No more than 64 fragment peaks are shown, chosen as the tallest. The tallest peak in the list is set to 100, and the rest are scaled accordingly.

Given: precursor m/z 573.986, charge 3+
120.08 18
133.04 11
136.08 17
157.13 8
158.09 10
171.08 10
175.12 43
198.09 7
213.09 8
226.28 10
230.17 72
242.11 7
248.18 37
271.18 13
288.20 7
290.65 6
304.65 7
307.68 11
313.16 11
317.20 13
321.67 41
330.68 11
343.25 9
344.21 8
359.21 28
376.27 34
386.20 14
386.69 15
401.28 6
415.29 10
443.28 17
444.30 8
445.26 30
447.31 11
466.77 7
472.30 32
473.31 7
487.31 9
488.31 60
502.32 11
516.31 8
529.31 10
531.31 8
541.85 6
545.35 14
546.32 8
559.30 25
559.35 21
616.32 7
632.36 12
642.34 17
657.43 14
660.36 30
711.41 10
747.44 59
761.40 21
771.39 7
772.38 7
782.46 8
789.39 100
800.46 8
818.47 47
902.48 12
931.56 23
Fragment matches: 175.12 y1+ +R; 288.20 y2+ +L; 401.28 y3+ +L; 488.31 y4+ +S; 559.35 y5+ +A; 747.44 y7+ +ST; 818.47 y8+ +A; 931.56 y9+ +L; 317.20 b1+ +[TMT6plex]-S; 445.26 b2+ +Q; 559.30 b3+ +N; 660.36 b4+ +T; 789.39 b5+ +E; 902.48 b6+ +L; 158.09 y1-NH3+; 271.18 y2-NH3+; 800.46 y8-H2O+; 642.34 b4-H2O+; 771.39 b5-H2O+; 772.38 b5-NH3+; 531.31 a3+; 632.36 a4+; 761.40 a5+; 230.17 tag ion
Call: [TMT6plex]-SQNTELASTASLLR 0.99
Monoisotopic mass: 1718.9366 Da
Neutral mass: 1718.936 Da
Stretches of unproven order: S8-T9

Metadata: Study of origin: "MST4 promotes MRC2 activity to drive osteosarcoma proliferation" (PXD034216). Sampled organism(s): Homo sapiens. The sample: strain: SaOS-2; material: osteosarcoma cells; tmt mix: MST4 overexpression and empty vector control, three replicates each. For digestion, trypsin was used. Fragmentation by HCD; spectra measured on Orbitrap Fusion.